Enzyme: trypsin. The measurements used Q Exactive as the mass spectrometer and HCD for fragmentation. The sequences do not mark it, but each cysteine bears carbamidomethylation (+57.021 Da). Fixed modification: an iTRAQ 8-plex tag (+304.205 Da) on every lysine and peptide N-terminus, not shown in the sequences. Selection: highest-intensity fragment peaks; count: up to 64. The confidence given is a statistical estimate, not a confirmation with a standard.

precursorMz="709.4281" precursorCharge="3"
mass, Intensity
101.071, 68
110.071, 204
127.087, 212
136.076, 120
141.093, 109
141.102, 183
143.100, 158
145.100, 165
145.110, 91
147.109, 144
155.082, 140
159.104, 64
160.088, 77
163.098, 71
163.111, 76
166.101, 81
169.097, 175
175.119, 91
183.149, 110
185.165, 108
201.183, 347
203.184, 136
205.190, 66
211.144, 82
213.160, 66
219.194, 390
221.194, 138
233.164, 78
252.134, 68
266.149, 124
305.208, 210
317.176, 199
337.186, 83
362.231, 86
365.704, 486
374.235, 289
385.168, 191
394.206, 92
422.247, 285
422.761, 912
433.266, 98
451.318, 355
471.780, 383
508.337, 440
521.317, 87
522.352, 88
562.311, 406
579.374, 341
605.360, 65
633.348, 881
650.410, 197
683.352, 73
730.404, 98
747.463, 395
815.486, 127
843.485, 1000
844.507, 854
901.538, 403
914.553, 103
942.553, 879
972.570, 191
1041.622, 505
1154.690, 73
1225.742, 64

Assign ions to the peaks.
internal GP-CO 127.087, internal AP-CO 141.102, internal GP 155.082, internal AP 169.097, internal PL-CO 183.149, internal LV-CO 185.165, internal PL 211.144, internal LV 213.160, internal GPP 252.134, internal PPA 266.149, intact tag 305.208, internal PPAA 337.186, b1+ 362.231, y5++ 374.235, internal PPAAG 394.206, y6++ 422.761, b2+ 433.266, y1+ 451.318, y2+ 508.337, b3+ 562.311, y3+ 579.374, b4+ 633.348, y4+ 650.410, b5+ 730.404, y5+ 747.463, a6+ 815.486, b6+ 843.485, y6+ 844.507, y7+ 901.538, a7+ 914.553, b7+ 942.553, y8+ 972.570, b8+ 1041.622, b10+ 1225.742

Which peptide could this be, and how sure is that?
GAEAPLVVIAGPPAAGK 0.99